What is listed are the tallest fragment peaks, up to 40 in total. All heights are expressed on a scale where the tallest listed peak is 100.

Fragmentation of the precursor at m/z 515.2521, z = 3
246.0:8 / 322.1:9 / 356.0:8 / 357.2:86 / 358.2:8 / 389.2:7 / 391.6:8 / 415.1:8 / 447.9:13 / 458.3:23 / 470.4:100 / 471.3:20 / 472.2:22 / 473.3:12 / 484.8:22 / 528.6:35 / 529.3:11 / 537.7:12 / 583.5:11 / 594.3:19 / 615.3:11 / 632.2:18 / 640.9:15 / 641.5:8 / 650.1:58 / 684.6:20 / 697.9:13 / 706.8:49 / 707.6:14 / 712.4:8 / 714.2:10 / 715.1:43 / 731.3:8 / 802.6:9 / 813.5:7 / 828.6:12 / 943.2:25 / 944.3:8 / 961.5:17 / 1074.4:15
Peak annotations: y2 = 322.1; y6++ = 415.1; y7 = 943.2; y7++ = 472.2; y9++ = 594.3; b9++ = 583.5; b9+++ = 389.2; b6 or y11++ = 715.1; y7 13C = 944.3
ID: NNEDKNRFFGFR
Confidence: 95%
Runners-up: nothing close
Mods: none | Chemical formula: C68H98N22O20 | Calculated monoisotopic mass: 1542.7328 Da | Bond coverage: 5 of 11 | From protein: Uncharacterized protein YydD (yydD, Q45598) | Location: 574-585 | Protein's organism: Bacillus subtilis | Order not shown by the fragments: N1-E3, D4-K5, R7-F9, F11-R12

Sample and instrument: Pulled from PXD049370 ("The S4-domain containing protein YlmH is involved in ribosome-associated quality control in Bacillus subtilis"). The origin of the sample is Bacillus subtilis subsp. subtilis str. 168. Sample details: strain: 168; material: cells; medium: LB; extract: anti-FLAG affinity pull-down, in-gel tryptic digest. Protease: trypsin. Measured on Q Exactive Plus. MS2 resolution: low (0.5 m/z tolerance).